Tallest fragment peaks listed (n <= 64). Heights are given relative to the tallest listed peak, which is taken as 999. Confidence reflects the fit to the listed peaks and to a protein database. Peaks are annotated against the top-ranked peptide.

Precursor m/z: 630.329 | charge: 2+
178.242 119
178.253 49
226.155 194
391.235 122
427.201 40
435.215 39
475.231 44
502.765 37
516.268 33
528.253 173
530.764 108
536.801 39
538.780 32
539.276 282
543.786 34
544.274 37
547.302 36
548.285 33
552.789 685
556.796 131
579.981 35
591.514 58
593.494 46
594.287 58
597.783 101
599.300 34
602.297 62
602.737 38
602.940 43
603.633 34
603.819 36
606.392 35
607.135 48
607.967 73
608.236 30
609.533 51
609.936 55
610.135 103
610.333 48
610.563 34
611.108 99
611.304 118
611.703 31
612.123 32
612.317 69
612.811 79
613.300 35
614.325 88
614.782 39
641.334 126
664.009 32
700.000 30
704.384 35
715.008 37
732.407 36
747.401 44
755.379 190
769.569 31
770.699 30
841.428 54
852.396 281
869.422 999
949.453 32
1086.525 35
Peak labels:
- 226.155: int. PK
- 391.235: y3+
- 435.215: b7++
- 475.231: b8-NH3++
- 528.253: b4+
- 538.780: b9-H2O++
- 539.276: b9-NH3++
- 602.297: y5-NH3+
- 641.334: b5+
- 732.407: y6+
- 755.379: b6+
- 841.428: a7+
- 852.396: b7-NH3+
- 869.422: b7+
- 949.453: b8-NH3+
- 1086.525: y9-NH3+
Sequence: RQNEINNPKF - 0.90
Modified residues: none
Formula: C54H86N18O17
Explained intensity: 46%
Bond coverage: 4 of 9
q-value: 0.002
Observed mass: 1258.643 Da

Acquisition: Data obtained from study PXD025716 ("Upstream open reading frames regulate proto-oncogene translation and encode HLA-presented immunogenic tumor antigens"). The sample under study is from Homo sapiens. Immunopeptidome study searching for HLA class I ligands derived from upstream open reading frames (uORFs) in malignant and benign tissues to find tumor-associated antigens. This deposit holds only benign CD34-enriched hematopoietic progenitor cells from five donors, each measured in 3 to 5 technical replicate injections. Digestion enzyme: none used. Fragmentation method: CID.